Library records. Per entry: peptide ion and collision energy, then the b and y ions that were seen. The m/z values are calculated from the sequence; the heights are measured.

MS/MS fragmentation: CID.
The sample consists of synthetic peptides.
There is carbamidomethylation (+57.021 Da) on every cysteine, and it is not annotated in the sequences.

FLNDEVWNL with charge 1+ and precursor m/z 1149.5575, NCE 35
375.203 -> I=95 [b_3]; 432.224 -> I=55 [y_3]; 490.230 -> I=220 [b_4]
531.293 -> I=55 [y_4]; 619.272 -> I=84 [b_5]; 660.335 -> I=81 [y_5]
718.341 -> I=952 [b_6]; 775.362 -> I=36 [y_6]; 889.405 -> I=67 [y_7]
904.420 -> I=949 [b_7]; 1002.489 -> I=275 [y_8]; 1018.463 -> I=999 [b_8]

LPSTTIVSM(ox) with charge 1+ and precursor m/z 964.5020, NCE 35
298.176 -> I=43 [b_3]; 352.154 -> I=58 [y_3]; 399.224 -> I=28 [b_4]
465.238 -> I=62 [y_4]; 500.271 -> I=346 [b_5]; 566.285 -> I=54 [y_5]
613.356 -> I=766 [b_6]; 667.333 -> I=128 [y_6]; 712.424 -> I=999 [b_7]
754.365 -> I=73 [y_7]; 799.456 -> I=274 [b_8]; 851.418 -> I=148 [y_8]

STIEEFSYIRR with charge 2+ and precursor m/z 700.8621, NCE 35
302.171 -> I=32 [b_3]; 331.220 -> I=45 [y_2]; 347.703 -> I=41 [y_5 2+]
421.238 -> I=999 [y_6 2+]; 431.214 -> I=82 [b_4]; 444.304 -> I=60 [y_3]
485.759 -> I=846 [y_7 2+]; 550.280 -> I=208 [y_8 2+]; 560.256 -> I=73 [b_5]
606.822 -> I=461 [y_9 2+]; 607.367 -> I=461 [y_4]; 657.346 -> I=92 [y_10 2+]
694.399 -> I=26 [y_5]; 707.325 -> I=13 [b_6]; 794.357 -> I=18 [b_7]
841.468 -> I=252 [y_6]; 957.420 -> I=17 [b_8]; 970.510 -> I=86 [y_7]
1070.504 -> I=12 [b_9]; 1099.553 -> I=87 [y_8]; 1212.637 -> I=19 [y_9]
1226.605 -> I=681 [b_10]

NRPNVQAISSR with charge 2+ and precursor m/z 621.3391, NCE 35
175.119 -> I=6 [y_1]; 262.151 -> I=17 [y_2]; 267.156 -> I=1 [y_5 2+]
271.151 -> I=172 [b_2]; 291.161 -> I=7 [b_5 2+]; 331.185 -> I=10 [y_6 2+]
349.183 -> I=54 [y_3]; 355.191 -> I=14 [b_6 2+]; 368.204 -> I=8 [b_3]
380.719 -> I=1 [y_7 2+]; 390.709 -> I=35 [b_7 2+]; 437.741 -> I=2 [y_8 2+]
447.251 -> I=14 [b_8 2+]; 462.267 -> I=44 [y_4]; 482.247 -> I=41 [b_4]
486.267 -> I=151 [y_9 2+]; 490.767 -> I=27 [b_9 2+]; 533.304 -> I=85 [y_5]
534.283 -> I=15 [b_10 2+]; 564.318 -> I=85 [y_10 2+]; 581.315 -> I=64 [b_5]
661.363 -> I=105 [y_6]; 709.374 -> I=75 [b_6]; 760.431 -> I=88 [y_7]
780.411 -> I=114 [b_7]; 874.474 -> I=48 [y_8]; 893.495 -> I=228 [b_8]
971.527 -> I=999 [y_9]; 980.527 -> I=48 [b_9]; 1067.559 -> I=88 [b_10]